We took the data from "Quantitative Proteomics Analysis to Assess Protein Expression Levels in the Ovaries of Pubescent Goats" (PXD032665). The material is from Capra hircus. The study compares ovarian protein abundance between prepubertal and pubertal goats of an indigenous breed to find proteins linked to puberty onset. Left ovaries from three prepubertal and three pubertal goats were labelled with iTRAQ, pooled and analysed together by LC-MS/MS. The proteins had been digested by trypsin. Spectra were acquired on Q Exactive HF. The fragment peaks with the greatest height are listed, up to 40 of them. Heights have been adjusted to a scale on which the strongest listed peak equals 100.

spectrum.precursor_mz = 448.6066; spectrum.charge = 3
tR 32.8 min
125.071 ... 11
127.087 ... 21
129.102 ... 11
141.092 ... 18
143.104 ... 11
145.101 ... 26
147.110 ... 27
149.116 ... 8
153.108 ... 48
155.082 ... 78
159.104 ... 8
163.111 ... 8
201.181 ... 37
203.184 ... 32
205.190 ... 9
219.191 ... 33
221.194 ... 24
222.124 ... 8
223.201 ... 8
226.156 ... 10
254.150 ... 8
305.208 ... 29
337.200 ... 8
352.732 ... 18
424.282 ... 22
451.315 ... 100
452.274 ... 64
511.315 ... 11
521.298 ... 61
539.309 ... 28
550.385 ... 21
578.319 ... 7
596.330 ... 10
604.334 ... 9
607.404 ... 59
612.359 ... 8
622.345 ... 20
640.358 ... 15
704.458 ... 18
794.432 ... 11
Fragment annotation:
m/z 451.32: y1
m/z 550.39: y2
m/z 607.40: y3
m/z 704.46: y4
m/z 352.73: y4++
m/z 452.27: b1
m/z 539.31: b2
m/z 640.36: b3
m/z 794.43: b5
m/z 521.30: b2-H2O
m/z 622.35: b3-H2O
m/z 424.28: a1
m/z 511.32: a2
m/z 612.36: a3
m/z 127.09: internal-PG-CO
m/z 155.08: internal-PG
m/z 254.15: internal-PGV
Candidate: (itraq8)-FSTPGVK(itraq8)
Match probability: 99%
Monoisotopic mass: 1342.8070 Da | Matched intensity: 58% | Residues the ladder does not order: none